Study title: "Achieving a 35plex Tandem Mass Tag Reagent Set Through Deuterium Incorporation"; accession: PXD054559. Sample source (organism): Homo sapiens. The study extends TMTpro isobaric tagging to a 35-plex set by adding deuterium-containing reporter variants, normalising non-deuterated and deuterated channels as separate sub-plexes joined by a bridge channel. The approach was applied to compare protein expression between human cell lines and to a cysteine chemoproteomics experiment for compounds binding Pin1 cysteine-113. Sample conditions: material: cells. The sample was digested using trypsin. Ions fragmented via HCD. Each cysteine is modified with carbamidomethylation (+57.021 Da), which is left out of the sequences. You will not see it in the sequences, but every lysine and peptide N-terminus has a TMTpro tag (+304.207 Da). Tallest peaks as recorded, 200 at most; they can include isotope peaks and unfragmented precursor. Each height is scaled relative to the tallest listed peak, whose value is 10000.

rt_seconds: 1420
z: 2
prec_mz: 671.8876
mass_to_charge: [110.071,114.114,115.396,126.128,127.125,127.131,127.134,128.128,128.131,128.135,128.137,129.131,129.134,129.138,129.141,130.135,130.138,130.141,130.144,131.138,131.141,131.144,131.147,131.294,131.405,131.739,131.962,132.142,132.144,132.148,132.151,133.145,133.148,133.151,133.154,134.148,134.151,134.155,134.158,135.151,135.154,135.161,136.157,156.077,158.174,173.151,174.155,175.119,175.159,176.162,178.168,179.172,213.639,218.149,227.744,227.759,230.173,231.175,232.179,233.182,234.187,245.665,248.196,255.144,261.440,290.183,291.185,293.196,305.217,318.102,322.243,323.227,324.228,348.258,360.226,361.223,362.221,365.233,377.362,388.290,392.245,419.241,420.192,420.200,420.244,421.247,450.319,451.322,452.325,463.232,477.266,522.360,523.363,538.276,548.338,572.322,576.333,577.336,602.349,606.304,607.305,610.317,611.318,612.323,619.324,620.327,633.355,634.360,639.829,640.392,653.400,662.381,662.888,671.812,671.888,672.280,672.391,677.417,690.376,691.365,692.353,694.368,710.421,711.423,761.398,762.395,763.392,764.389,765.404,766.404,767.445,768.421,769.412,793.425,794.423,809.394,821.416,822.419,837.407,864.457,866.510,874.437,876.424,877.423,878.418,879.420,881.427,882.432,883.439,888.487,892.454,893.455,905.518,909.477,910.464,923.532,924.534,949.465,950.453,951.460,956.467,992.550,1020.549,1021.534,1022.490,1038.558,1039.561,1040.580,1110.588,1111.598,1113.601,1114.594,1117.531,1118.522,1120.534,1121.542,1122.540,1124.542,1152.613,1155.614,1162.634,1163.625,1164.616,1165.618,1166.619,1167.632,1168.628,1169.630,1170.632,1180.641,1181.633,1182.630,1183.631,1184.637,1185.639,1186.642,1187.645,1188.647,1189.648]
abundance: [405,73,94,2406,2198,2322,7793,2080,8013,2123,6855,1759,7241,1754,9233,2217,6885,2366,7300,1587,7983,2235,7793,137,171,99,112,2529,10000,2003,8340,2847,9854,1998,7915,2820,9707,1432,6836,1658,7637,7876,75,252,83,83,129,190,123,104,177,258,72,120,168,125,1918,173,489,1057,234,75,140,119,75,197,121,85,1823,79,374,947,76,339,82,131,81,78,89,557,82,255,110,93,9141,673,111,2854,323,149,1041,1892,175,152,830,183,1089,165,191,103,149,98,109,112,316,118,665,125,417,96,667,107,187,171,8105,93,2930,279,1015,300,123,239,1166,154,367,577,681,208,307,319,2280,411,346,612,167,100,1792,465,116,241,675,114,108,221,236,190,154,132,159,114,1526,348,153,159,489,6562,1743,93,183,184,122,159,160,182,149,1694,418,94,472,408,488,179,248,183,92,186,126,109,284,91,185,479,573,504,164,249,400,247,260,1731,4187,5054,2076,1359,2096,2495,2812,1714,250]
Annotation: 451.322 (y1 +K), 522.360 (y2 +A), 653.400 (y3 +M), 710.421 (y4 +G), 767.445 (y5 +G), 866.510 (y6 +V), 923.532 (y7 +G), 420.244 (b1 +N[Deamidated]), 477.266 (b2 +G), 576.333 (b3 +V), 633.355 (b4 +G), 690.376 (b5 +G), 821.416 (b6 +M), 892.454 (b7 +A), 874.437 (b7-H2O), 392.245 (a1), 548.338 (a3), 662.381 (a5), 793.425 (a6), 864.457 (a7), 662.888 (precursor-H2O^2), 671.888 (precursor^2), 305.217 (cleaved tag), 126.128 (tag reporter), 127.125 (tag reporter), 127.131 (tag reporter), 127.134 (tag reporter), 128.128 (tag reporter), 128.131 (tag reporter), 128.135 (tag reporter), 128.137 (tag reporter), 129.131 (tag reporter), 129.134 (tag reporter), 129.138 (tag reporter), 129.141 (tag reporter), 130.135 (tag reporter), 130.138 (tag reporter), 130.141 (tag reporter), 130.144 (tag reporter), 131.138 (tag reporter), 131.141 (tag reporter), 131.144 (tag reporter), 131.147 (tag reporter), 132.142 (tag reporter), 132.144 (tag reporter), 132.148 (tag reporter), 132.151 (tag reporter), 133.145 (tag reporter), 133.148 (tag reporter), 133.151 (tag reporter), 133.154 (tag reporter), 134.148 (tag reporter), 134.151 (tag reporter), 134.155 (tag reporter), 134.158 (tag reporter), 135.151 (tag reporter), 135.154 (tag reporter), 135.161 (tag reporter), 136.157 (tag reporter isotope), 421.247 (b1 isotope), 452.325 (y1 isotope), 523.363 (y2 isotope), 577.336 (b3 isotope), 634.360 (b4 isotope), 672.391 (precursor^2 isotope), 711.423 (y4 isotope), 794.423 (a6 isotope), 822.419 (b6 isotope), 893.455 (b7 isotope), 924.534 (y7 isotope)
Sequences that fit:
- N[Deamidated]GVGGMAK (very high)
Formula: C45[13C]14H101N11[15N]4O17S
Theoretical neutral mass: 1341.7572 Da
Backbone bonds with an ion: 7 of 7
Taxon: Homo sapiens